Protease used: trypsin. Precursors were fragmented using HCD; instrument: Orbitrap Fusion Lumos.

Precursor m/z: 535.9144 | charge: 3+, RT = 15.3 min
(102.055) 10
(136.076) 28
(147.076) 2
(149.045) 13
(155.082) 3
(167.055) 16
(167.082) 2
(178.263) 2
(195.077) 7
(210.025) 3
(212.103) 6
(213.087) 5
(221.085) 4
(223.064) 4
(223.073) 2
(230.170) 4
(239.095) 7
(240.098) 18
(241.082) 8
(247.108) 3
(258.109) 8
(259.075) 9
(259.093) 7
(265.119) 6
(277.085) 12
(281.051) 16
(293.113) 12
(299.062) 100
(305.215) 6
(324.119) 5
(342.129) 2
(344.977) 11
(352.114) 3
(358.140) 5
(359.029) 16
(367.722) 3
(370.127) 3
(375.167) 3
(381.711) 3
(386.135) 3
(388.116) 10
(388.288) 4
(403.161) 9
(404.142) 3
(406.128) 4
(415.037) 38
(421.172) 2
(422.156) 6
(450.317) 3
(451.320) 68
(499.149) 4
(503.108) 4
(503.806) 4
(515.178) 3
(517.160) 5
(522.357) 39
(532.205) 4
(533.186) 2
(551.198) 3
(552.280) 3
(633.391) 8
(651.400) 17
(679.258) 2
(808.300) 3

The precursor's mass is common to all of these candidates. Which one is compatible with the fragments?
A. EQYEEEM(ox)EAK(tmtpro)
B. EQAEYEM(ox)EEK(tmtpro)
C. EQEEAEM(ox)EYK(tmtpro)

A, namely EQYEEEM(ox)EAK(tmtpro). Series b and y, matched ions: 7 for A, 2 for B and 2 for C.

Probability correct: 0.99
Peak labels:
  451.320 y1
  522.357 y2
  651.400 y3
  258.109 b2
  421.172 b3
  679.258 b5
  808.300 b6
  633.391 y3-H2O
  240.098 b2-H2O
  241.082 b2-NH3
  403.161 b3-H2O
  404.142 b3-NH3
  532.205 b4-H2O
  533.186 b4-NH3
  102.055 a1
  388.116 internal-EEM(ox)-H2O
  406.128 internal-EEM(ox)
  422.156 internal-YEE
  551.198 internal-YEEE
  136.076 imm Y
  305.215 intact tag